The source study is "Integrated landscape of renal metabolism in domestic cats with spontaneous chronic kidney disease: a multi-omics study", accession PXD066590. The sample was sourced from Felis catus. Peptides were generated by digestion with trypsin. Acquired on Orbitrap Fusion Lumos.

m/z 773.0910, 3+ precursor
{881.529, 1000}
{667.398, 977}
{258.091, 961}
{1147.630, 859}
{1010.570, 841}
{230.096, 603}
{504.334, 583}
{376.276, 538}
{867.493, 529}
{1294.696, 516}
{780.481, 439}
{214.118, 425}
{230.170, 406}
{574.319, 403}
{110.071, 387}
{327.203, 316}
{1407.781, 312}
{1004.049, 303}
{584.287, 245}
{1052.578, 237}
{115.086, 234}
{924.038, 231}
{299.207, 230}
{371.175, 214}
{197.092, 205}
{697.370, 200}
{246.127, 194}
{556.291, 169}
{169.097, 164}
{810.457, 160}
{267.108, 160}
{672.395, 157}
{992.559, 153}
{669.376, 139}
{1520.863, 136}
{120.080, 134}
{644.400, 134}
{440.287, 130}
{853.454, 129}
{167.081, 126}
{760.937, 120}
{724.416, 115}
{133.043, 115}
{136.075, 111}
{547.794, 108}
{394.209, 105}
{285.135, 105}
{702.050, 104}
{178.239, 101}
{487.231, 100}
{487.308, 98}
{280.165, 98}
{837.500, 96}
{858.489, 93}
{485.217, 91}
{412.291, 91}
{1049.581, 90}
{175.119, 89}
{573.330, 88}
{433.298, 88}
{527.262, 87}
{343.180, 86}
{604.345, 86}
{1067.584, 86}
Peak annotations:
Imm-H: 110.071
Imm-F: 120.080
Imm-C(cam): 133.043
Imm-Y: 136.075
b2-NH3: 197.092
b2: 214.118
PC(+57.02)-CO internal: 230.096
tag ion: 230.170
PC(+57.02) internal: 258.091
HE internal: 267.108
FH internal: 285.135
IGGV internal: 327.203
PC(+57.02)I internal: 371.175
y1: 376.276
NPC(+57.02)I internal: 485.217
y2-NH3: 487.308
y2: 504.334
LFHE internal: 527.262
a5: 556.291
y7²⁺: 574.319
b5: 584.287
y3: 667.398
y16³⁺: 702.050
y10²⁺: 760.937
y4: 780.481
y13-H2O²⁺: 858.489
y13²⁺: 867.493
y5: 881.529
y14²⁺: 924.038
y6-H2O: 992.559
y15²⁺: 1004.049
y6: 1010.570
y16²⁺: 1052.578
y7: 1147.630
y8: 1294.696
y9: 1407.781
y10: 1520.863
Peptide call: VNPC(+57.02)IGGVILFHETLYQK(+229.16)
Confidence: 0.99
Other possibilities: none in contention
Calculated monoisotopic mass: 2316.2503 Da; Error: +0.4 ppm; Bond coverage: 14 of 17; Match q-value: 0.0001; Source protein: Fructose-bisphosphate aldolase (ALDOA, A0ABI7ZTN8); Position in protein: 149-166; Precursor neutral mass: 2316.251 Da; Order taken from the database: V1-N2, G6-V8